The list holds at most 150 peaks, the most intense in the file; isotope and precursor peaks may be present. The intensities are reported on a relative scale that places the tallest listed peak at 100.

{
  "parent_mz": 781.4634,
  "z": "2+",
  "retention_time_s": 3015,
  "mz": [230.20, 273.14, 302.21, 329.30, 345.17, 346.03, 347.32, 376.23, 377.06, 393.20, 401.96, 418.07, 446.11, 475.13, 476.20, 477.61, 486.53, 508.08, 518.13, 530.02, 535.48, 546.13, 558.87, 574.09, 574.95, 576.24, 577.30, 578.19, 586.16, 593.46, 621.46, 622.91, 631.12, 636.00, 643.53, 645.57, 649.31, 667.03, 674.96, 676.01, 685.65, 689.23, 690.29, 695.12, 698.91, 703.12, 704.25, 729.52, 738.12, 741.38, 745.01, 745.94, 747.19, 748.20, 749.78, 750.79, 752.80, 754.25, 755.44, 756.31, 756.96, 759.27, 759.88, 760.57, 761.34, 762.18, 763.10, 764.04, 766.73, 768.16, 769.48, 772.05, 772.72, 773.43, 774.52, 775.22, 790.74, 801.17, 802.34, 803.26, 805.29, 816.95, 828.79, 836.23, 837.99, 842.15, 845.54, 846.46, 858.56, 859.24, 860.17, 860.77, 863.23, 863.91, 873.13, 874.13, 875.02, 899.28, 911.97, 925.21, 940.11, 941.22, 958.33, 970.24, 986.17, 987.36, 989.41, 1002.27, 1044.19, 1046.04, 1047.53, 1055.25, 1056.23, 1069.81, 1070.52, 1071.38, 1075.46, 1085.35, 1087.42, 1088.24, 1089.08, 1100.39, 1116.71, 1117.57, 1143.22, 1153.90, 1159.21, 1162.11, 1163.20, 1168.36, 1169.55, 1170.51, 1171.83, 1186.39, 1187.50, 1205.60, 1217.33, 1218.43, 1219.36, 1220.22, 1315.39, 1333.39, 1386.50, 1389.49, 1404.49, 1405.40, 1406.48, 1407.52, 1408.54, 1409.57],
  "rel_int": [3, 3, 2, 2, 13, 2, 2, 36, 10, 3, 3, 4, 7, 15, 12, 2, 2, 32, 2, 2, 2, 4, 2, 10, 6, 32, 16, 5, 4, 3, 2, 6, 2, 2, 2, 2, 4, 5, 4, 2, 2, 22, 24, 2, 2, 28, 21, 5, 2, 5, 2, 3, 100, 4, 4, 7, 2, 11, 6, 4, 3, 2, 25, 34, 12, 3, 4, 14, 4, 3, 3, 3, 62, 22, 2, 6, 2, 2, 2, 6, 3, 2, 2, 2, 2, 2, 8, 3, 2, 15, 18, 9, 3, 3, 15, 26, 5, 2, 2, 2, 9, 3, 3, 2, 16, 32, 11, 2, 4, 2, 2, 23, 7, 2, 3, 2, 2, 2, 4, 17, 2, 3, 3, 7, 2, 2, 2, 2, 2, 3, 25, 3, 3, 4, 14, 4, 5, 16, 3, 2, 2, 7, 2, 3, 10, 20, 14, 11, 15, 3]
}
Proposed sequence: (+229.16)-DTQEGIITVK(+229.16) - 99%
Modifications: a TMT 6/10/11-plex tag on the N-terminus and a TMT 6/10/11-plex tag on K10; Calculated mass: 1560.9129 Da; Mass error: -0.4 ppm; Share of listed intensity explained: 29%; Bond coverage: 8 of 9; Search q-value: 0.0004; Order taken from the database: G5-I6
Identified fragments: y(1) 376.23, y(2) 475.13, y(3) 576.24, y(4) 689.23, y(6) 859.24, b(1) 345.17, b(2) 446.11, b(3) 574.09, b(4) 703.12, b(6) 873.13, b(7) 986.17, b(8) 1087.42, b(9) 1186.39, b(9)-H2O 1168.36, b(9)-NH3 1169.55, a(2) 418.07, a(3) 546.13, prec-H2O^2 772.72, y(1) M+1 377.06, y(3) M+1 577.30, b(9)-NH3 M+1 1170.51

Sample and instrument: Sample organism: Mus musculus. Digestion enzyme: trypsin. Acquired with CID fragmentation. The fragment scans are low resolution (about ±0.5 m/z).